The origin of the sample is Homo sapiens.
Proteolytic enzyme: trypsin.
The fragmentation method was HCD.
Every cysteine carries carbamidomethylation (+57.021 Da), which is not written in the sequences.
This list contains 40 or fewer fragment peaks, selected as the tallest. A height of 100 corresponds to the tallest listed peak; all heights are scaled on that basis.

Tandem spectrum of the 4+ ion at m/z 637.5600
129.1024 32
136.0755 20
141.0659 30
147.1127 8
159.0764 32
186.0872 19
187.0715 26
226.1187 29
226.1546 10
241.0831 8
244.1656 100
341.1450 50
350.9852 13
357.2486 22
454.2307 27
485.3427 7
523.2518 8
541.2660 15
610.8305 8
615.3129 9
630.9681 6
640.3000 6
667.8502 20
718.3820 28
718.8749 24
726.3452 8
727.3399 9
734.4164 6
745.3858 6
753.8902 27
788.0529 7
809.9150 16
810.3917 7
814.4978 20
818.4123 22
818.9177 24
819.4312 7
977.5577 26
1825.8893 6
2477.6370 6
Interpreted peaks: y1 = 147.1127, y2 = 244.1656, y3 = 357.2486, y4 = 485.3427, y7 = 814.4978, y8 = 977.5577, y10++ = 610.8305, y11++ = 667.8502, y12++ = 718.3820, y13++ = 753.8902, y14++ = 818.4123, b2 = 187.0715, b6 = 640.3000, y1-H2O = 129.1024, y2-H2O = 226.1546, y13-NH3++ = 745.3858, y14-NH3++ = 809.9150, a2 = 159.0764, int(GQ) = 186.0872, int(PQ) = 226.1187, int(PQD) = 341.1450, int(PQDL) = 454.2307, Y immonium = 136.0755, y14++ isotope = 818.9177
Rank 1: GEPQDLSGQEATNNEYSEIKIPK, confident
Monoisotopic mass: 2546.2136 Da
Bonds covered: 13 of 22
From protein: Sialic acid-binding Ig-like lectin 7 (SIGLEC7, Q9Y286)
Position in protein: 445-467
Taxon: Homo sapiens
Residues the ladder does not order: G1-E2, P3-L6, S7-Q9, N14-E15, S17-I19